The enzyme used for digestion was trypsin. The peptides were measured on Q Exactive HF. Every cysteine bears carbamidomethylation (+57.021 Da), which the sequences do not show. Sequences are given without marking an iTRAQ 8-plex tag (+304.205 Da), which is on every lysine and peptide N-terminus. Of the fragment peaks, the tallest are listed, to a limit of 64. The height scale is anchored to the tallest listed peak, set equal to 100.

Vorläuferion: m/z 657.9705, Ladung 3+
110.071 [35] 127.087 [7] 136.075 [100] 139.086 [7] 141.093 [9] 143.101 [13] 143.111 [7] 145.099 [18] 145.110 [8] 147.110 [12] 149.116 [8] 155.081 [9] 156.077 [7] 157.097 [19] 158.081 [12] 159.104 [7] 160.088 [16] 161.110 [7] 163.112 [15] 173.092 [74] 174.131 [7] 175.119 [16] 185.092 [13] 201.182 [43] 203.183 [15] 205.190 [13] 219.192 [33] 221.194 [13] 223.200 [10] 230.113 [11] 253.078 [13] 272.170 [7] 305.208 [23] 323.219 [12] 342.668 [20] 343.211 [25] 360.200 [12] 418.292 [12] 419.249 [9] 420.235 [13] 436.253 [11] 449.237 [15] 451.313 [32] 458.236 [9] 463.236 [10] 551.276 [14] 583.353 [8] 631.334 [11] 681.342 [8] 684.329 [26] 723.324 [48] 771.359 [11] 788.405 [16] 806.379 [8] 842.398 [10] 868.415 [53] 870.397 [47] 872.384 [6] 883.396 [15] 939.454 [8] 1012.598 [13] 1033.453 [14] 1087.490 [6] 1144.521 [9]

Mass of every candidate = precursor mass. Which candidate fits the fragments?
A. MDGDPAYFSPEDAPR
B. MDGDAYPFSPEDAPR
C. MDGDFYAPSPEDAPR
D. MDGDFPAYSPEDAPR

MDGDFYAPSPEDAPR, labeled C. Series b and y, matched ions: 10 for A, 10 for B, 14 for C and 11 for D.

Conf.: 0.99
Ion assignments: 175.119 -> y1, 272.170 -> y2, 343.211 -> y3, 458.236 -> y4, 684.329 -> y6, 342.668 -> y6^2+, 771.359 -> y7, 868.415 -> y8, 939.454 -> y9, 436.253 -> b1, 551.276 -> b2, 723.324 -> b4, 870.397 -> b5, 1033.453 -> b6, 842.398 -> a5, 136.075 -> immonium Y